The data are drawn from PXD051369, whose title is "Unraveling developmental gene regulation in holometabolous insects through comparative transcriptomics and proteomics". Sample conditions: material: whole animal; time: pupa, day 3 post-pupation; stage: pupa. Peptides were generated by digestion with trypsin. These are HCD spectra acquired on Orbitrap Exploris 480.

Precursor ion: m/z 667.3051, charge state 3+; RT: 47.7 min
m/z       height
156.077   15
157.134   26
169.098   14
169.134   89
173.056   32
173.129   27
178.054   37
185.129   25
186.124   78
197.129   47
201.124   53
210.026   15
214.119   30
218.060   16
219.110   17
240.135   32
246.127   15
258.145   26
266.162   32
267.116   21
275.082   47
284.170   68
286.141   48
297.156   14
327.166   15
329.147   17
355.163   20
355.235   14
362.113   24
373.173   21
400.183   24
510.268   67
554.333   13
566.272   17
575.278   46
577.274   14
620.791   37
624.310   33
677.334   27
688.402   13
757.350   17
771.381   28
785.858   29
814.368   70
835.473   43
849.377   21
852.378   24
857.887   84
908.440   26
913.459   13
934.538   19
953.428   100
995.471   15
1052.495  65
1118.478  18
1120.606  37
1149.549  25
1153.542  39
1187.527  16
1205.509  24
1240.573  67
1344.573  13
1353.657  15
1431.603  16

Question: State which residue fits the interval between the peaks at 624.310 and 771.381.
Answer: A difference of 147.071 is observed; it matches phenylalanine (F), residue mass 147.068.

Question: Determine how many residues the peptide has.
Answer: It contains 19 residues.

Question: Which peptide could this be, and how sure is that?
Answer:
  GDLSGGC[+57.0215]LSTGSHFNPEHK | very strong

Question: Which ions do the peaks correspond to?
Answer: 284.17 [y2], 510.27 [y4], 624.31 [y5], 771.38 [y6], 908.44 [y7], 995.47 [y8], 1052.50 [y9], 1153.54 [y10], 577.27 [y10^2], 1240.57 [y11], 620.79 [y11^2], 1353.66 [y12], 677.33 [y12^2], 757.35 [y13^2], 785.86 [y14^2], 814.37 [y15^2], 857.89 [y16^2], 173.06 [b2], 286.14 [b3], 373.17 [b4], 266.16 [y2-18], 849.38 [y16-17^2], 355.16 [b4-18], 258.15 [a3], 173.13 [internal LS-28], 201.12 [internal LS], 218.06 [internal GC[+57.0215]], 275.08 [internal GGC[+57.0215]], 362.11 [internal SGGC[+57.0215]]

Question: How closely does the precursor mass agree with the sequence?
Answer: The theoretical value, m/z 667.3024, yields a relative error of +4.0 ppm.